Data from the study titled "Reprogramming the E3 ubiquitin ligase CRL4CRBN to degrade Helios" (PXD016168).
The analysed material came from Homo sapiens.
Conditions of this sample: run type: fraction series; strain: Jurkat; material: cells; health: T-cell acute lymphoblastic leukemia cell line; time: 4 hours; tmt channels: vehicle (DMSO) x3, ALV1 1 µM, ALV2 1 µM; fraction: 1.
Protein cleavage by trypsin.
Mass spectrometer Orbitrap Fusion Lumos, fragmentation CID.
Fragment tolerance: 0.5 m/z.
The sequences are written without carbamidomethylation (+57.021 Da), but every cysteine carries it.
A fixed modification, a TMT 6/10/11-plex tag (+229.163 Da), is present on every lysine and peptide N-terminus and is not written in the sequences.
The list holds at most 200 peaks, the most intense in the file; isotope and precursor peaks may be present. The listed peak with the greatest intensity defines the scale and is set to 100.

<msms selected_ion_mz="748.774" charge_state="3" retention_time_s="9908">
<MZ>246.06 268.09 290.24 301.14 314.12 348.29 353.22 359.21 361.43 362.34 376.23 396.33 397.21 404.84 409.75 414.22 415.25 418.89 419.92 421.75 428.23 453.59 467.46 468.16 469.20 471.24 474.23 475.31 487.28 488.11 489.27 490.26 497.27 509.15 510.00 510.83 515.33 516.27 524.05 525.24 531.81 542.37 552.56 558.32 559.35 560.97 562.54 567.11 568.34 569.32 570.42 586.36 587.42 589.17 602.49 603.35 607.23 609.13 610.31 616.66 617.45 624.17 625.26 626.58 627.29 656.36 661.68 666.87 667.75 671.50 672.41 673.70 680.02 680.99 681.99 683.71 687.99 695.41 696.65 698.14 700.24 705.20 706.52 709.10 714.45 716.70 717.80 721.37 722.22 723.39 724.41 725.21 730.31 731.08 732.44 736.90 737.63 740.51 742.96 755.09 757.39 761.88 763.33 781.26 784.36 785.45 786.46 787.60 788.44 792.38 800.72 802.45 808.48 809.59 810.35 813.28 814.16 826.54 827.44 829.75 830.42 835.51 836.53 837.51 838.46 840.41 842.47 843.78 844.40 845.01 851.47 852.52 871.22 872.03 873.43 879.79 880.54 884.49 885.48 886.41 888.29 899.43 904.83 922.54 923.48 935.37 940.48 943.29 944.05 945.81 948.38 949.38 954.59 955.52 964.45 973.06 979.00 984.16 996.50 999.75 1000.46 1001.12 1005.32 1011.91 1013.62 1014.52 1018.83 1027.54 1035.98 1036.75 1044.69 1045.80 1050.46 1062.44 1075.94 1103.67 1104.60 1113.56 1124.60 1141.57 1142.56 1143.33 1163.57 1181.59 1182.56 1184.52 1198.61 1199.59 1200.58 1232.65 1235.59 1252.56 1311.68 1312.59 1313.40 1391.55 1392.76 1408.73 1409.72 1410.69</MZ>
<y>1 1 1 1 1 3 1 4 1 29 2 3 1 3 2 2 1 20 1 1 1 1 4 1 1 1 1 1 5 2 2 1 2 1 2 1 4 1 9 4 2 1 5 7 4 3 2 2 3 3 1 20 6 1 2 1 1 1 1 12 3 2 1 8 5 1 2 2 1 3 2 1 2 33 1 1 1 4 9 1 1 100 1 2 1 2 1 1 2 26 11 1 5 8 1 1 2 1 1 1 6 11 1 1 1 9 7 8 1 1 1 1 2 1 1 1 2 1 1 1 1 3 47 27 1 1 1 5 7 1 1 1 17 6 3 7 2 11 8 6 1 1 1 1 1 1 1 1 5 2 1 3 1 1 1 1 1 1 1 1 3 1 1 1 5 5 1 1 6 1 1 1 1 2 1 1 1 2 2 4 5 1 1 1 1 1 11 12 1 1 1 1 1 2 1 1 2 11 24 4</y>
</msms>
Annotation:
359.21	y3
558.32	y5
671.50	y6
785.45	y7
884.49	y8
1013.62	y9
1141.57	y10
1198.61	y11
1408.73	y13
705.20	y13^2
761.88	y14^2
515.33	b3
586.36	b4
723.39	b5
362.34	b5^2
836.53	b6
418.89	b6^2
524.05	b8^2
616.66	b10^2
680.99	b11^2
730.31	b12^2
787.60	b13^2
396.33	b2-18
568.34	b4-18
695.41	a5
808.48	a6
397.21	b2-18 13C
516.27	b3 13C
587.42	b4 13C
724.41	b5 13C
837.51	b6 13C
885.48	y8 13C
Candidate: ALTAHLPLGQEVNLAQLAR (almost certain)
Calculated monoisotopic mass: 2243.2953 Da; Matched intensity: 57%; Backbone bonds with an ion: 12 of 18; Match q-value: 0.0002; Protein match: Peroxisomal ATPase PEX6 (PEX6, Q13608); Position in protein: 607-625; Protein's organism: Homo sapiens